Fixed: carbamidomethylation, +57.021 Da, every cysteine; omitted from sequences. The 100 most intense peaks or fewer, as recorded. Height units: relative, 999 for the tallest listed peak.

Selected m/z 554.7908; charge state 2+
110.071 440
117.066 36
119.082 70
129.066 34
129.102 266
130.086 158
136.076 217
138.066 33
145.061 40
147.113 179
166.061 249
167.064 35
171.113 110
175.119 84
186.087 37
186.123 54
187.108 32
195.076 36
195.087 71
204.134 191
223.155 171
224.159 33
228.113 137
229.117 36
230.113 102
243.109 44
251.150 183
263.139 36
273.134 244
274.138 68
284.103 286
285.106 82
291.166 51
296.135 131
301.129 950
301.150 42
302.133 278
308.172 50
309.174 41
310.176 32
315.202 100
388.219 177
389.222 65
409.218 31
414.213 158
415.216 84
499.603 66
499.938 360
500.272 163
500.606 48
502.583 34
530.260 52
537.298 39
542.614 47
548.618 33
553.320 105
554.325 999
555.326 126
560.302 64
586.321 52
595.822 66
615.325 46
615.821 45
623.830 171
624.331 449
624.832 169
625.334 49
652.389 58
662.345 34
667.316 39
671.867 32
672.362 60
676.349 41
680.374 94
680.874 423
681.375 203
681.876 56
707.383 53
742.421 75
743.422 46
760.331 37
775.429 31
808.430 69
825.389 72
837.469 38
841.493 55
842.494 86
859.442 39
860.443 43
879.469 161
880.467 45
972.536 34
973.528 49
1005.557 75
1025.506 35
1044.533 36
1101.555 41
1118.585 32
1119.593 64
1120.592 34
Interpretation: TQATGSIQFR
Confidence: 0.90
Modifications: none
Theoretical neutral mass: 1107.5673 Da
Precursor error: -0.2 ppm
Matched intensity: 5%
Cleavages seen: 4 of 9
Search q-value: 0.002
From protein: Phosphatidylserine decarboxylase (A0A0F7SRG2)
Protein's organism: Phaffia rhodozyma
Stretches of unproven order: T1-Q2, G5-F9
Ion assignments: y8 at 879.469, b2 at 230.113, y1 at 175.119, y7 at 808.430, y6 at 707.383, y8 iso1 at 880.467, b3 at 301.150
Likely interfering peptide: YHLGANYVRPTPSGK/3 at m/z 553.96, with y1 at 147.113, y2 at 204.134, y3 at 291.166, b2 at 301.129, y4 at 388.219, b3 at 414.213, y6 at 586.321, y7 at 742.421, y8 at 841.493

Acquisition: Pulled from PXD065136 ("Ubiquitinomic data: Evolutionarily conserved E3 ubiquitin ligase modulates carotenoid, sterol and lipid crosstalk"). Biological source: Phaffia rhodozyma. Experimental condition: strain: CBS 6938; material: cells; time: 12 h culture; extract: K-ε-GG ubiquitin remnant peptide enrichment. The digestion used trypsin. Tandem mass spectra were obtained on Q Exactive HF-X by means of HCD fragmentation.